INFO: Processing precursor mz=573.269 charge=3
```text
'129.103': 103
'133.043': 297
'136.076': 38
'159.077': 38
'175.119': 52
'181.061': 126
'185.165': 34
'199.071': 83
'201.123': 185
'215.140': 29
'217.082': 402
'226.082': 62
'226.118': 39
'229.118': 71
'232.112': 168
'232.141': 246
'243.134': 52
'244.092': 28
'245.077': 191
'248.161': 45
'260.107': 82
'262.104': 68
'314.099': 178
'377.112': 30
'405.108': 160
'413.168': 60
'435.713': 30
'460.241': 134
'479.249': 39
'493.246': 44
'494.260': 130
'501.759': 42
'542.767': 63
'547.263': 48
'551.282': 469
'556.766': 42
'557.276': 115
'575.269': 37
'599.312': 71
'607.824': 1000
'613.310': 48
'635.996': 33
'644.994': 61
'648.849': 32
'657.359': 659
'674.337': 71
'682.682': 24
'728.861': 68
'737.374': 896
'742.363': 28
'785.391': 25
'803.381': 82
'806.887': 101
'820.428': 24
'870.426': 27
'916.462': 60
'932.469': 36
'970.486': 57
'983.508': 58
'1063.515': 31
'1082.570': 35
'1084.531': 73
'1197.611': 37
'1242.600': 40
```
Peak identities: 175.119 -> y1; 232.141 -> y2; 547.263 -> y4; 494.260 -> y8++; 551.282 -> y9++; 607.824 -> y10++; 657.359 -> y11++; 737.374 -> y12++; 245.077 -> b2; 405.108 -> b3; 970.486 -> y8-NH3; 1084.531 -> y9-NH3; 542.767 -> y9-NH3++; 1197.611 -> y10-NH3; 599.312 -> y10-NH3++; 648.849 -> y11-NH3++; 728.861 -> y12-NH3++; 217.082 -> a2; 377.112 -> a3; 232.112 -> int C[Carbamidomethyl]V-CO; 260.107 -> int C[Carbamidomethyl]V; 133.043 -> imm C(cam)
Shortlist:
1) DEC[Carbamidomethyl]VINGQRVWEGR - 90%
Cleavages seen: 8 of 13
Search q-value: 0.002
Protein: BMP-binding endothelial regulator protein (LOC113504659, A0A7E5WRU1)
Location: 153-166

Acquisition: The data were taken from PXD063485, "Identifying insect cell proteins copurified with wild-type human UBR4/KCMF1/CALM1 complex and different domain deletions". The specimen is from Trichoplusia ni. Sample conditions: strain: High Five cells; material: purified recombinant human UBR4/KCMF1/CALM1 complex with copurified insect proteins; extract: HisTrap affinity and size-exclusion purification. Digested with Asp-N. The peptide ions were fragmented by HCD; the mass spectrometer was Orbitrap Exploris 480.